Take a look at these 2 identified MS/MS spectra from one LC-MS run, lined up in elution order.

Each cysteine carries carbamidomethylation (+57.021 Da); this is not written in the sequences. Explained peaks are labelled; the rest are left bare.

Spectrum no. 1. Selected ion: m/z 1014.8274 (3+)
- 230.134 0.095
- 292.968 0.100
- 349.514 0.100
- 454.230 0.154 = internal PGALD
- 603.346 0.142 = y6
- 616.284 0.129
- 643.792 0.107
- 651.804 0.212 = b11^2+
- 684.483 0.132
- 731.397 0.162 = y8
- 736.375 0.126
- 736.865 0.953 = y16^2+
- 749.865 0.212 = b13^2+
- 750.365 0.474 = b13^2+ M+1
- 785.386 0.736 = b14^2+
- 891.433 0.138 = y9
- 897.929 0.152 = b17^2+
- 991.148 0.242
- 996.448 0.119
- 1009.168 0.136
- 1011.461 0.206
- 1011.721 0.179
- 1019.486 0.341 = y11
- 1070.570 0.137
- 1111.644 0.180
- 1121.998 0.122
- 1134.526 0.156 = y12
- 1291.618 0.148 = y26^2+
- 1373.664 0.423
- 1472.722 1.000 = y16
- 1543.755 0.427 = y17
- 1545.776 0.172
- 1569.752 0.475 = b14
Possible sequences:
1. APQYGNCLNRQPVAPGALDGACGAGIQASK picked at isotope +1 (prob. 90%)
Mods: only the fixed ones | Chemical formula: C127H205N41O42S2

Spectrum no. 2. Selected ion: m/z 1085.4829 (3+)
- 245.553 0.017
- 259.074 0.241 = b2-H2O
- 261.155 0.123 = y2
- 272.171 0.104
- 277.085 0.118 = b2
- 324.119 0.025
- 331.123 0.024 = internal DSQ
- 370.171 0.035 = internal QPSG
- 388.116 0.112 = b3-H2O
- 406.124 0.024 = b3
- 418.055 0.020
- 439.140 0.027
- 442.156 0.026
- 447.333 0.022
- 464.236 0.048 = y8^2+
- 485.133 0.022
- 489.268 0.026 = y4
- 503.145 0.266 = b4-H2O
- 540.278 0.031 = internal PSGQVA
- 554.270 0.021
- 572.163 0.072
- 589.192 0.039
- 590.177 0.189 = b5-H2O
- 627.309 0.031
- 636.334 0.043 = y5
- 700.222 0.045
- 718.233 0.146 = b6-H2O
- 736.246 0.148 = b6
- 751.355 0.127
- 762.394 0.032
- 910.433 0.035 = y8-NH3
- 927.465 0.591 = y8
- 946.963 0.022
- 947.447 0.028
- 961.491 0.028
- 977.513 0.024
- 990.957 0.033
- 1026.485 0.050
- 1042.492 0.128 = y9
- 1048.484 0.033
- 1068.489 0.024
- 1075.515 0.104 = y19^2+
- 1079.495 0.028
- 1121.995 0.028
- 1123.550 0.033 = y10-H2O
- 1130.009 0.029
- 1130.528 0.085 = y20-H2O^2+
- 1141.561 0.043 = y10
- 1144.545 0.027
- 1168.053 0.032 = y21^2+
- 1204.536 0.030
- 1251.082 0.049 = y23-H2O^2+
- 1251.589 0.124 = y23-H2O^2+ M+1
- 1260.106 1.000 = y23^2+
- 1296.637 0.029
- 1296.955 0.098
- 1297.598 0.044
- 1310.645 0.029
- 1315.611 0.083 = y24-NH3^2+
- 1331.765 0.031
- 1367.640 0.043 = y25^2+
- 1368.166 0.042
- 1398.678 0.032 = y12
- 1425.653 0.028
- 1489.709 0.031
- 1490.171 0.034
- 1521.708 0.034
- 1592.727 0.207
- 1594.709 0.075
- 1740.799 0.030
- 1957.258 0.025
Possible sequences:
1. EM[Oxidation]EDSQPSGQVASFFEAEQVDPGHFLDNK (prob. 90%)
Mods: oxidation on M2 | Chemical formula: C140H204N36O52S | Precursor mass error: +3.8 ppm

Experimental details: Species sampled: Homo sapiens. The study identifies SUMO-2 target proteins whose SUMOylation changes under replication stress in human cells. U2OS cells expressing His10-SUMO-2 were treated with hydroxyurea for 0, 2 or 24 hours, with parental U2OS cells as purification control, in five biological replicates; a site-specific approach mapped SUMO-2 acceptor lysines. Sample details: strain: U2OS; treatment: untreated; time: 0 h; extract: His10-SUMO-2 conjugate purification (denaturing). The protein sample was treated with trypsin for digestion. Fragmentation was carried out by HCD.